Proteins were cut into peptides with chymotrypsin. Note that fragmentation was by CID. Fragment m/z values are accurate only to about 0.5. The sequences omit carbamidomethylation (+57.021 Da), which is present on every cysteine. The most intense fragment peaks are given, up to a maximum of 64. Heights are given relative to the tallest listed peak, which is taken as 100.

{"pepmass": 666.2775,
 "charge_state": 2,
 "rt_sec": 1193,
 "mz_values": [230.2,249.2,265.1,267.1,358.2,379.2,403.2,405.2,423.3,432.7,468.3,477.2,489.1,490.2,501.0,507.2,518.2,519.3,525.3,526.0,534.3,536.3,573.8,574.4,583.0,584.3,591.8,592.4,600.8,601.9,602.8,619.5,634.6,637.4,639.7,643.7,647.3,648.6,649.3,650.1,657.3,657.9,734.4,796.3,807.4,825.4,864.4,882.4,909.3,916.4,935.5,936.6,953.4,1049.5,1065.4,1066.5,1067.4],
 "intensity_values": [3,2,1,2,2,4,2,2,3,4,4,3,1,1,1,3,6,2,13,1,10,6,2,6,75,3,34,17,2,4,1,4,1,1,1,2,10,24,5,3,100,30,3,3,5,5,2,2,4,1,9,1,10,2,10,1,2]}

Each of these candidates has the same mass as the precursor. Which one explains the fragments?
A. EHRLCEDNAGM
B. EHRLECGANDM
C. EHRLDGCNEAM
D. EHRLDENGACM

Selected: B, EHRLECGANDM.

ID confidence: 99%
Peak assignments: {"265.1": "y2", "379.2": "y3", "405.2": "b3-H2O", "423.3": "b3", "477.2": "b8++", "507.2": "y5", "518.2": "b4-H2O", "534.3": "b9++", "536.3": "b4", "583.0": "b10-H2O++", "591.8": "b10++", "601.9": "y10++", "647.3": "b5-H2O", "649.3": "y6-H2O", "657.3": "precursor-H2O++", "796.3": "y7", "807.4": "b6-H2O", "825.4": "b6", "864.4": "b7-H2O", "882.4": "b7", "909.3": "y8", "935.5": "b8-H2O", "936.6": "b8-H2O 13C", "953.4": "b8", "1049.5": "b9-H2O", "1065.4": "y9", "1066.5": "y9 13C"}